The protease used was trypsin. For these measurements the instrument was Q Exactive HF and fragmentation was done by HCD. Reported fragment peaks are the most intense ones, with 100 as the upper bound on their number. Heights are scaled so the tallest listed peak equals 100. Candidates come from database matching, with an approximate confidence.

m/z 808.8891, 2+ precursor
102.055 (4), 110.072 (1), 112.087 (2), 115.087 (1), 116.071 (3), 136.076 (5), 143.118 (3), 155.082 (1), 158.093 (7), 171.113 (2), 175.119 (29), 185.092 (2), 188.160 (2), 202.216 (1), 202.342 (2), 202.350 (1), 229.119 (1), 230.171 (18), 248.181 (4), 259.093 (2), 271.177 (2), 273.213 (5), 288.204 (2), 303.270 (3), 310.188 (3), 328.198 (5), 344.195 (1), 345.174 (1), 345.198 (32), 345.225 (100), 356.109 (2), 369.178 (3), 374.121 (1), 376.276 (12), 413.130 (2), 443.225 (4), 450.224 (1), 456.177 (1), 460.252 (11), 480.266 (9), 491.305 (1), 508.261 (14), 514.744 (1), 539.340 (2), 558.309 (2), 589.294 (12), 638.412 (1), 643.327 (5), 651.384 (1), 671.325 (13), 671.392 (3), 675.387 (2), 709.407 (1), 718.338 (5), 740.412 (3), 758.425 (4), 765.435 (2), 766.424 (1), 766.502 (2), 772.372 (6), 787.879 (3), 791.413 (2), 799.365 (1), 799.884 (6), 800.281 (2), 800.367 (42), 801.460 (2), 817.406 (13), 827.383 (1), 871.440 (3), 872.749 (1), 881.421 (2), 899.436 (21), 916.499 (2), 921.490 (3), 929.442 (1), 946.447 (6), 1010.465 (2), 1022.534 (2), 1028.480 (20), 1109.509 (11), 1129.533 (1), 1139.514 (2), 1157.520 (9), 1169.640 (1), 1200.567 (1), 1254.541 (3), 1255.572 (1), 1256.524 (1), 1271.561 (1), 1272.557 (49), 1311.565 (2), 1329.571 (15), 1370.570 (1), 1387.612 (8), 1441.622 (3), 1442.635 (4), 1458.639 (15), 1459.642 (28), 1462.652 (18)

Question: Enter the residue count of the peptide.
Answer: The peptide is 11 residues long.

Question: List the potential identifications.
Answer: [+229.1629]-DYYEVEEDGIR (very strong, 99%)

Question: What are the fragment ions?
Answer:
immonium E 102.055
immonium R-17 112.087
immonium Y 136.076
int(GI-28) 143.118
y1-17 158.093
int(GI) 171.113
y1 175.119
int(EV) 229.119
whole tag 230.171
int(EE) 259.093
y2-17 271.177
y2 288.204
y3-17 328.198
b1 345.198
y3 345.225
int(EED-18) 356.109
int(EED) 374.121
y4-17 443.225
int(YYE) 456.177
y4 460.252
a2 480.266
b2 508.261
y5 589.294
a3 643.327
b3 671.325
y6 718.338
a4 772.372
precursor-18^2+ 799.884
b4 800.367
y7 817.406
a5 871.440
b5-18 881.421
b5 899.436
y8 946.447
b6-18 1010.465
b6 1028.480
y9 1109.509
a7 1129.533
b7-18 1139.514
b7 1157.520
b8-18 1254.541
b8 1272.557
b9-18 1311.565
b9 1329.571

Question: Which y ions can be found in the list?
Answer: y1, y2, y3, y4, y5, y6, y7, y8 and y9.

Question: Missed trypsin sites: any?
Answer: The peptide contains none.

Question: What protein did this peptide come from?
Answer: Epidermal growth factor receptor (Egfr, Q01279), residues 314 to 324.

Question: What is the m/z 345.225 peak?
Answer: You are looking at y3 at m/z 345.225, which corresponds to the last 3 residues (GIR), charge 1+.